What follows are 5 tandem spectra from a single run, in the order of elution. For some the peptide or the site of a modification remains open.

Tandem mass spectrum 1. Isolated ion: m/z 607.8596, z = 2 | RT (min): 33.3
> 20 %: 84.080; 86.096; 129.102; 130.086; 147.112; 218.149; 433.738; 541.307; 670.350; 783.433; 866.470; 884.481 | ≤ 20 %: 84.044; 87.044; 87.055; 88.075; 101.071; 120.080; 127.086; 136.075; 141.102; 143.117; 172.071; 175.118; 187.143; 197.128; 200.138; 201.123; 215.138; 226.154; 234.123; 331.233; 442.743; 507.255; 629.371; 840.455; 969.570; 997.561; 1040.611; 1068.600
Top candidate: [Carbamidomethyl]-RVLDELTLAK [55%]
Ion assignments:
Imm-E-H2O	84.044
Imm-K-NH3	84.080
Imm-L/I	86.096
y1-H2O	129.102
y1-NH3	130.086
y1	147.112
internal LT-CO	187.143
internal LT-H2O	197.128
y2-H2O	200.138
y2-NH3	201.123
internal LT	215.138
y2	218.149
y3	331.233
b7-H2O++	433.738
b7++	442.743
b4	541.307
b5	670.350
b6	783.433
b7-H2O	866.470
b7	884.481
a8	969.570
b8	997.561
a9	1040.611
b9	1068.600

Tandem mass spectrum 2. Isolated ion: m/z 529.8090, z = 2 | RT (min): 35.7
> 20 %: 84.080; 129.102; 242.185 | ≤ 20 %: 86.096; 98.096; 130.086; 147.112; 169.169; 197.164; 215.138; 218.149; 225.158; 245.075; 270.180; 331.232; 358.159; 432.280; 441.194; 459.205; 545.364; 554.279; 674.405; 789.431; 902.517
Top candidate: [Carbamidomethyl]-VLDELTLAK [75%]
Ion assignments:
Imm-K-NH3	84.080
Imm-L/I	86.096
a1	129.102
y1-NH3	130.086
y1	147.112
internal LT	215.138
y2	218.149
a2	242.185
internal DE	245.075
b2	270.180
y3	331.232
internal LDE	358.159
y4	432.280
internal DELT	459.205
y5	545.364
y6	674.405
y7	789.431
y8	902.517

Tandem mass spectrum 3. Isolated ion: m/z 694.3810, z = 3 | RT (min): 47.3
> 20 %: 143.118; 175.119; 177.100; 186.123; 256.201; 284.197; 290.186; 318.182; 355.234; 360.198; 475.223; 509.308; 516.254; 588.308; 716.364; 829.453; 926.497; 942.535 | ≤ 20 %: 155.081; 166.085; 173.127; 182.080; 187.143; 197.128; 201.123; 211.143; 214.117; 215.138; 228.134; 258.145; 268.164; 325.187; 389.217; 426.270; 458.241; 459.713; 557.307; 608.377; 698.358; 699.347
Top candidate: [Carbamidomethyl]-ILAATVDNANVLLQIDNAR [65%]
Ion assignments:
a1	143.118
internal TV-CO	173.127
y1	175.119
internal NV-CO	186.123
internal TV	201.123
internal NV	214.117
a2	256.201
b2	284.197
b3	355.234
y3	360.198
b4	426.270
y4	475.223
b5-H2O	509.308
y5	588.308
b6-H2O	608.377
y6-H2O	698.358
y6-NH3	699.347
y6	716.364
y7	829.453
b9	926.497
y8	942.535

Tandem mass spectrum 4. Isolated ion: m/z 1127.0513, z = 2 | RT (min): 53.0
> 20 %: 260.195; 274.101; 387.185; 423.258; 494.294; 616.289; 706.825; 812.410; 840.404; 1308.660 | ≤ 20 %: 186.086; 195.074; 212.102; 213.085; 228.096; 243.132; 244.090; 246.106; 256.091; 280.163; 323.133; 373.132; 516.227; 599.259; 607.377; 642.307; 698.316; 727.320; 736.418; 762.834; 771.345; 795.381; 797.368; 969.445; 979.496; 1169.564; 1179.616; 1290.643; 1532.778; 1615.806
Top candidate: [Carbamidomethyl]-TDLEM[Oxidation]QIEQLNEELAYLK [75%]
Ion assignments:
a2	246.106
b2-H2O	256.091
y2	260.195
b2	274.101
internal NEE	373.132
b3	387.185
y3	423.258
y4	494.294
b4	516.227
b5-CH4SO	599.259
y5	607.377
b6-CH4SO	727.320
y6	736.418
b7-CH4SO	840.404
b8-CH4SO	969.445
y8	979.496

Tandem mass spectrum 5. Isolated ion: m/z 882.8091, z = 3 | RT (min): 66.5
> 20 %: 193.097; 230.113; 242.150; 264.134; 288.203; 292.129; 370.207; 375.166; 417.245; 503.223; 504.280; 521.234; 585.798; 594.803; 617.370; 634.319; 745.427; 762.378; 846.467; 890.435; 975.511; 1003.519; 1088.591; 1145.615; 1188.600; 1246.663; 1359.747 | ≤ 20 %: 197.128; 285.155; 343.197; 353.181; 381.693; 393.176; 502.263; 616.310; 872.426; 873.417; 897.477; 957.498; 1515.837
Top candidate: [Carbamidomethyl]-YATQLQQIQGVITGLETQLSELR [70%]
Ion assignments:
a1	193.097
internal TQ	230.113
internal QL	242.150
a2	264.134
internal QGV	285.155
y2	288.203
b2	292.129
internal TQL	343.197
internal QLQ	370.207
b3-H2O	375.166
b3	393.176
y3	417.245
b4-H2O	503.223
y4	504.280
b4	521.234
b5-H2O	616.310
b5	634.319
y6	745.427
b6	762.378
y7	846.467
b7-H2O	872.426
b7-NH3	873.417
b7	890.435
y8-H2O	957.498
y8	975.511
b8	1003.519
y9	1088.591
y10	1145.615
b10	1188.600
y11	1246.663
y12	1359.747
y14	1515.837

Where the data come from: Recorded for this sample: genotype: wild type. Proteins were digested with trypsin. Dissociation method: HCD.